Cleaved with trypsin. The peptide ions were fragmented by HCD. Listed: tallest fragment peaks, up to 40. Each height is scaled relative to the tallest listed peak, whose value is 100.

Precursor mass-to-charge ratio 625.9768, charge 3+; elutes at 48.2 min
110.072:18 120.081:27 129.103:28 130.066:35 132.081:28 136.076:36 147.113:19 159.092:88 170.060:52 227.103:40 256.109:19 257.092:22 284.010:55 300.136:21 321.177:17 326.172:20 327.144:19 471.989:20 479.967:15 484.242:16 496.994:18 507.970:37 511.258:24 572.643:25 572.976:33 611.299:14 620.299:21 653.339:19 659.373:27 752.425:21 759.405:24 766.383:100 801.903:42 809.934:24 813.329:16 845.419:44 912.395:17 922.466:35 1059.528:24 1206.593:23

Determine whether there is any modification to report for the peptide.
No, none.

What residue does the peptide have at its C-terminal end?
K, lysine.

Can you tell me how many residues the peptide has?
It has 15 residues.

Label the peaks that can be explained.
- y1 +K, 147.11
- y3 +SS, 321.18
- y4 +Y, 484.24
- y6 +FK, 759.41
- y7 +Y, 922.47
- y8 +H, 1059.53
- y9 +F, 1206.59
- y10^2 +V, 653.34
- y12^2 +PE, 766.38
- y12^3, 511.26
- y13^2 +A, 801.90
- y14^2 +S, 845.42
- y1-18, 129.10
- b2-18, 256.11
- b3-18, 327.14
- precursor-17^3, 620.30
- internal PE, 227.10
- internal PEV, 326.17
- imm. H, 110.07
- imm. F, 120.08
- imm. Y, 136.08
- imm. W, 159.09

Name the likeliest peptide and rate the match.
#1 WSAPEVFHYFKYSSK, probability 99%